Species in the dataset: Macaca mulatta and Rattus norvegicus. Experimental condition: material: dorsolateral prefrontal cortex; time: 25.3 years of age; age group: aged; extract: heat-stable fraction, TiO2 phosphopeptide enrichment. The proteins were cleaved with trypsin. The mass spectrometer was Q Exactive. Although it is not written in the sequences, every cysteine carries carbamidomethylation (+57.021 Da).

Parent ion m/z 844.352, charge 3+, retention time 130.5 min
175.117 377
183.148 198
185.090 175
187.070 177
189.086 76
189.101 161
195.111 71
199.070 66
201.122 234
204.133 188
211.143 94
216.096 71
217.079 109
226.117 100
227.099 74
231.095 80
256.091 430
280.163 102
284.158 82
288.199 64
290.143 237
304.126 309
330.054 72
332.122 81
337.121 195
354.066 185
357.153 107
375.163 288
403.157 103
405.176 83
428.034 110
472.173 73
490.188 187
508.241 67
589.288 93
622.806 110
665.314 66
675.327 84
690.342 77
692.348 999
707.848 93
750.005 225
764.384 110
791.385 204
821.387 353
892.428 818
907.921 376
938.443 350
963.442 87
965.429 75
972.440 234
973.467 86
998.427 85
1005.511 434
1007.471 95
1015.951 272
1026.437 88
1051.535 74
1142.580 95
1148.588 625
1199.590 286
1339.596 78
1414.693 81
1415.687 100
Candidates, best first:
1. ADS[+79.9663]FSEGDDLSQGHLAEPCFLR, probability 90%
Chemical formula: C104H156N29O41PS
Theoretical neutral mass: 2530.0472 Da
Residues whose order the peaks leave open: A1-D2, G7-D9, S11-Q12, G13-H14, P18-F20
Peak identities: y(1) = 175.117, b(2) = 187.070, SE-CO internal = 189.086, SE-H2O internal = 199.070, LS internal = 201.122, SQ internal = 216.096, SE internal = 217.079, EP internal = 227.099, b(3)-H3PO4 = 256.091, y(2) = 288.199, b(3) = 354.066, b(4)-H3PO4 = 403.157, b(5)-H3PO4 = 490.188, y(5)-NH3 = 675.327, y(5) = 692.348, y(12)++ = 707.848, y(13)++ = 764.384, y(6) = 821.387, y(7) = 892.428, y(16)++ = 907.921, y(17)-H2O++ = 963.442, y(17)++ = 972.440, y(8) = 1005.511, y(18)++ = 1015.951, y(10) = 1199.590